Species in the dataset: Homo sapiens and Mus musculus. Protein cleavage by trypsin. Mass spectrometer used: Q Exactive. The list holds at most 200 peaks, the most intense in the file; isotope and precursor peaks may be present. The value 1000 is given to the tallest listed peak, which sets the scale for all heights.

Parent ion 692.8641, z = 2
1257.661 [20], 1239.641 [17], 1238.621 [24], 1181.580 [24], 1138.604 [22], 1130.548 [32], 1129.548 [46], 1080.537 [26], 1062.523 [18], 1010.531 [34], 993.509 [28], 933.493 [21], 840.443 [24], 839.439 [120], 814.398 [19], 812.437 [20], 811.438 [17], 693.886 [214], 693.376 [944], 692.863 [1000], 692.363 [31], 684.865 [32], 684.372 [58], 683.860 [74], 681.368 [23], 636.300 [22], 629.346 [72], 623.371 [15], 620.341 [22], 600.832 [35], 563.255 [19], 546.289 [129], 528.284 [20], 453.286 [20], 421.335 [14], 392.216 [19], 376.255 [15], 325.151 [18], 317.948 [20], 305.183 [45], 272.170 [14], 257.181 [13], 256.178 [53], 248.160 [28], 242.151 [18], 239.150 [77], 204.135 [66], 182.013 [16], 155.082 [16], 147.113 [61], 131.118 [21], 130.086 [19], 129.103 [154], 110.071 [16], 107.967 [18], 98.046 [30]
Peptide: VRPQAEGTPGSTGK [0.99]
Modifications: none | Mass error: +2.2 ppm | Explained intensity: 53% | Bonds covered: 7 of 13 | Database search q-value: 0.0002 | From protein: Activity-dependent neuroprotector homeobox protein 2 (ADNP2, Q6IQ32) | Location: 859-872 | Organism: Homo sapiens
Peak assignments:
* 147.113 = y1
* 204.135 = y2
* 305.183 = y3
* 392.216 = y4
* 546.289 = y6
* 1129.548 = y12
* 256.178 = b2
* 681.368 = b6
* 839.439 = b8
* 993.509 = b10
* 1080.537 = b11
* 1181.580 = b12
* 1238.621 = b13
* 129.103 = y1-H2O
* 130.086 = y1-NH3
* 528.284 = y6-H2O
* 239.150 = b2-NH3
* 1062.523 = b11-H2O
* 811.438 = a8
* 683.860 = parent-H2O^2
* 692.863 = parent^2
* 155.082 = int PG
* 257.181 = b2+i
* 840.443 = b8+i
* 1130.548 = y12+i